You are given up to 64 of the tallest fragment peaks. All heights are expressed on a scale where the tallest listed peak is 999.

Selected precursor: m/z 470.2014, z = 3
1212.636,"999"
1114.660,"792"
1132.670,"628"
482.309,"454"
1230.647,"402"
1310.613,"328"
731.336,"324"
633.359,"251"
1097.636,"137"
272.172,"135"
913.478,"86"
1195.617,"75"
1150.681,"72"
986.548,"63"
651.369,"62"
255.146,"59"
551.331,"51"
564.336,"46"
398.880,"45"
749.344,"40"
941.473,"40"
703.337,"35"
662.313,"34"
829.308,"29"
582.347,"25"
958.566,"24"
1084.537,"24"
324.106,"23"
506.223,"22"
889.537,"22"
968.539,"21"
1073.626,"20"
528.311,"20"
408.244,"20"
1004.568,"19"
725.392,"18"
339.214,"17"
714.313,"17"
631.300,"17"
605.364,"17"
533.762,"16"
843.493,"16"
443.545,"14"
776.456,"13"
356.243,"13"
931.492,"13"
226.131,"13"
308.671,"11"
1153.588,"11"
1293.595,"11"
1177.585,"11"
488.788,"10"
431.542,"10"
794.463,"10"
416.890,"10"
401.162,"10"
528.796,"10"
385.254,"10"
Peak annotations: y2 +PR (272.172), y3 +L (385.254), y4 +P (482.309), b2 +RS(ph) (324.106), y2-NH3 (255.146), y5-H3PO4 (551.331), y5-H2O (631.300), b2-H3PO4 (226.131), b3-H3PO4 (339.214), b5-H3PO4 (662.313), b6-H3PO4 (829.308)
Candidate: RS(ph)LS(ph)RS(ph)PLPR
Confidence: good, 90%
Mods: phosphorylation on S2, phosphorylation on S4 and phosphorylation on S6; Calculated monoisotopic mass: 1407.5826 Da; Error: -0.2 ppm; Bonds covered: 4 of 9; From protein: Isoform 3 of Cyclin-dependent kinase 12 (CDK12, Q9NYV4-3); Protein positions: 340-349; Organism: Homo sapiens

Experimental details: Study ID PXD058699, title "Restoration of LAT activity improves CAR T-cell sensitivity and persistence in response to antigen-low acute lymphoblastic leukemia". The sample was taken from Homo sapiens. Cleavage enzyme: trypsin. The instrument in this experiment was Q Exactive HF-X. Multiply charged fragments may be listed at their singly charged m/z, since the data were charge-deconvoluted.